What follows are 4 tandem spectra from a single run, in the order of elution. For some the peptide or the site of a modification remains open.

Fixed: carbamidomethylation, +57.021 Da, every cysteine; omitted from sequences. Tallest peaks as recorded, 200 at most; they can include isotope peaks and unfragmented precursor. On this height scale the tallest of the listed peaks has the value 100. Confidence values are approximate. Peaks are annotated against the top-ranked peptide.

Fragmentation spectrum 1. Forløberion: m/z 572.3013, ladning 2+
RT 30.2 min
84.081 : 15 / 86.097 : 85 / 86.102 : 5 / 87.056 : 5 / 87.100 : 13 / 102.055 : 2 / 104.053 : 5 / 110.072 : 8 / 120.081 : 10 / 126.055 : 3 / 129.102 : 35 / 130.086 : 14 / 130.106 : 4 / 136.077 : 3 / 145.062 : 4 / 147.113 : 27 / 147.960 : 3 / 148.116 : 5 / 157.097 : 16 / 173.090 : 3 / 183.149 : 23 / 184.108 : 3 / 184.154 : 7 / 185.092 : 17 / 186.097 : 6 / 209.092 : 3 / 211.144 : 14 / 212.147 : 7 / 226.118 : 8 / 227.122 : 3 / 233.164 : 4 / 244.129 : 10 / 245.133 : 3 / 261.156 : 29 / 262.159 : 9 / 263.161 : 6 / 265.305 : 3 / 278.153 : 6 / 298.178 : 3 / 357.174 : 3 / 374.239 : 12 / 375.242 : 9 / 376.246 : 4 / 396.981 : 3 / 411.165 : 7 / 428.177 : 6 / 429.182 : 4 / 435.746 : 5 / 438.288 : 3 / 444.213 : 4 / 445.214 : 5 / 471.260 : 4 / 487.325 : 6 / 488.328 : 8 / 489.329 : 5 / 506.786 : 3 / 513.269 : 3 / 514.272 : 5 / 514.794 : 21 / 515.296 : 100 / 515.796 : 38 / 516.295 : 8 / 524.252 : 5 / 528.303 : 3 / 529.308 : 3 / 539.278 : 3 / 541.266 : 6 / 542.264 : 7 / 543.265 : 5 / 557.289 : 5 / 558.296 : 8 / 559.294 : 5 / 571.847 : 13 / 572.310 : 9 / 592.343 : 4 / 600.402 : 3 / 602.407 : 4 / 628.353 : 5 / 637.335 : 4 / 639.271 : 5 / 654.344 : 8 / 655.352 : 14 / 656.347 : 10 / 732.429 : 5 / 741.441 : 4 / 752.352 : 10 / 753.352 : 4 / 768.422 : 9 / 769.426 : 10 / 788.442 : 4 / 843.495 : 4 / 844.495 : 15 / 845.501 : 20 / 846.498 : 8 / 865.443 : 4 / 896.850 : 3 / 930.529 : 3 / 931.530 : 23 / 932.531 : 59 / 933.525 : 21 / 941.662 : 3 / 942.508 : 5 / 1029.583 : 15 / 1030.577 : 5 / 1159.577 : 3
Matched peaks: y1 +K = 147.113 | y2 +M = 278.153 | y6 = 732.429 | b4 = 411.165 | b5 +L = 524.252 | b6 +D = 639.271 | b7 +I = 752.352 | b8 +L = 865.443 | y1-H2O = 129.102 | y1-NH3 = 130.086 | a2 = 145.062 | immonium K-NH3 = 84.081 | immonium L/I = 86.097 | immonium M = 104.053 | immonium H = 110.072 | immonium L/I M+1 = 87.100 | y1-H2O M+1 = 130.106 | y1 M+1 = 148.116 | b7 M+1 = 753.352
Sequence: DGTHLDILMK at M+1 (0.80)

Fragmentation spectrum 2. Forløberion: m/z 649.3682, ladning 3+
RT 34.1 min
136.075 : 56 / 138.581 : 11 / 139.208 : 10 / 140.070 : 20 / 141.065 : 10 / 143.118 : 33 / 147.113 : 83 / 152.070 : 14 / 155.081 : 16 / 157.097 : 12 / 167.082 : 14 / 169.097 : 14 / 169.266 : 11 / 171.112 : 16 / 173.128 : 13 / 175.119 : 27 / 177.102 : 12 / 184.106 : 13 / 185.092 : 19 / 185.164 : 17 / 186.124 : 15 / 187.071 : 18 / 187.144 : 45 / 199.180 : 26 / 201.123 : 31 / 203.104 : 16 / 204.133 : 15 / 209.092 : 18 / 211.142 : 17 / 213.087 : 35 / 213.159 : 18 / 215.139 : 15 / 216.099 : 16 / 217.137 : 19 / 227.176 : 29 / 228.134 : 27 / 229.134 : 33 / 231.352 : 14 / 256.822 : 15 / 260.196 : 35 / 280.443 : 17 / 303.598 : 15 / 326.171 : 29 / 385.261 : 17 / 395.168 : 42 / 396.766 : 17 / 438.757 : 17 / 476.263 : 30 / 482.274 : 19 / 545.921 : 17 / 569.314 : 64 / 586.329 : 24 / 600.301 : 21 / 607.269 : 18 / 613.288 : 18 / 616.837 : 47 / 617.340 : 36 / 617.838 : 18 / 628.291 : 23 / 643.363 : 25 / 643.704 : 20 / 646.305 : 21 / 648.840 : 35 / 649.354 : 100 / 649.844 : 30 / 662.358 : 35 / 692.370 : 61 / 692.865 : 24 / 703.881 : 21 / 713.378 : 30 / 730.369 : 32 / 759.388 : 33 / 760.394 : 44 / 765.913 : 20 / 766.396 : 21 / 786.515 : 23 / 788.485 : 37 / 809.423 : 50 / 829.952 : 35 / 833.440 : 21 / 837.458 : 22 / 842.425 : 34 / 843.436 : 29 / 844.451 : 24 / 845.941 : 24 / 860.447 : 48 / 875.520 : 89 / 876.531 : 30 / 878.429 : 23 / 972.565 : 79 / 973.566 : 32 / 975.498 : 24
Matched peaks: y1 +K = 147.113 | y2 +I = 260.196 | y3(2+) +I = 187.144 | y7 = 786.515 | y9 +GE = 972.565 | b2 +KG = 186.124 | b6 = 646.305 | b7 +L = 759.388 | b14(2+) = 730.369 | b2-NH3 = 169.097 | b6-H2O = 628.291 | b8-H2O = 842.425 | prec-NH3(3+) = 643.363 | b7 M+1 = 760.394 | b8-H2O M+1 = 843.436 | y9 M+1 = 973.566
Sequence: KGEETTLTIGEGKDLIIK at M+1 (0.99)
Bonds covered: 9 of 17
Protein match: Pyruvate carboxylase (pyc, B0MJ44)
Order not fixed by the main ion series: K1-G2, E3-T6, T8-I9, G10-E11, G12-D14

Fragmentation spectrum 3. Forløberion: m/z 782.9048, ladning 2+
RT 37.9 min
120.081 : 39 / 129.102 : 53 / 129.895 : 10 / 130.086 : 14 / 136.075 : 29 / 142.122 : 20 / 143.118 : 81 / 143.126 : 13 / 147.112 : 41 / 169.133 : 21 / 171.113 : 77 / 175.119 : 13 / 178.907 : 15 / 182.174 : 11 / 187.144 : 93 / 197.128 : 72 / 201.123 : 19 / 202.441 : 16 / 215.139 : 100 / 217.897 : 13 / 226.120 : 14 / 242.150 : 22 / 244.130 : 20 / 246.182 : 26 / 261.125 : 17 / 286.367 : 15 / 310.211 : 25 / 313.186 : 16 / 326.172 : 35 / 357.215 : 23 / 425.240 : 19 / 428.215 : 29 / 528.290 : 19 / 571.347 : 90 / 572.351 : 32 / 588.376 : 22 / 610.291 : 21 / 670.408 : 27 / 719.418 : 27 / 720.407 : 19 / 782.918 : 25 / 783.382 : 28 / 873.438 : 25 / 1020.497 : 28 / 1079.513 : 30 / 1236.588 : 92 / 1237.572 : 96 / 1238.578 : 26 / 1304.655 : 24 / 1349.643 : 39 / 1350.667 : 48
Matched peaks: y1 +K = 147.112 | y2 +V = 246.182 | y5 +QTL = 588.376 | y6 +M = 719.418 | y11 = 1236.588 | y12 +I = 1349.643 | b2 +IT = 215.139 | y1-H2O = 129.102 | y1-NH3 = 130.086 | y5-NH3 = 571.347 | y11-NH3(2+) = 610.291 | b2-H2O = 197.128 | b3-H2O = 310.211 | a2 = 187.144 | internal-IG-CO = 143.118 | internal-IG = 171.113 | y5-NH3 M+1 = 572.351
Sequence: ITIGTDDEMQTLVK at M+1 (0.90)
Bonds covered: 6 of 13
Protein match: Histidinol-phosphate aminotransferase (hisC, B0M932)
Order not fixed by the main ion series: I1-T2, G4-E8, Q10-L12

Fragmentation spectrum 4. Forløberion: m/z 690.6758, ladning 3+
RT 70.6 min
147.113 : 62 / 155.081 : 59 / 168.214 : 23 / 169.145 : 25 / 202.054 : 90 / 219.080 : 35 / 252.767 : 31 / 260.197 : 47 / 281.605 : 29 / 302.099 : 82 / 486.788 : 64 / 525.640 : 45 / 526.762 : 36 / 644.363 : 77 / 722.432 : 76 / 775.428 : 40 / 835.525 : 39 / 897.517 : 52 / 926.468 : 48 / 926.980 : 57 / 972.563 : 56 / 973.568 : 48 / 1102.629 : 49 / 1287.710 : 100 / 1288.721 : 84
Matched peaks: y1 +K = 147.113 | y2 +I = 260.197 | y6 = 722.432 | y8 +HL = 972.563 | y8(2+) = 486.788 | y11 +SVE = 1287.710 | y11(2+) = 644.363 | y13(2+) +YV = 775.428 | b2 +AM[Oxidation] = 219.080 | b2-CH4SO = 155.081 | internal-GDE = 302.099 | y8 M+1 = 973.568 | y11 M+1 = 1288.721
Sequence: AM[Oxidation]GDEYVSVEHLFLAMIK at M+1 (0.90)
Bonds covered: 7 of 17
Protein match: Chaperone protein ClpB (clpB, B0MBB1)
Order not fixed by the main ion series: A1-M2, G3-E5, Y6-V7, S8-E10, H11-L12, F13-M16

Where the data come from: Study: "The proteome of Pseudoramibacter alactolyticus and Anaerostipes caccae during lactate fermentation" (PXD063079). Species listed for the study: Anaerostipes caccae and Pseudoramibacter alactolyticus. Experimental condition: material: cells; time: mid-exponential phase. The proteins underwent trypsin digestion. Recorded with HCD fragmentation (instrument: Q Exactive).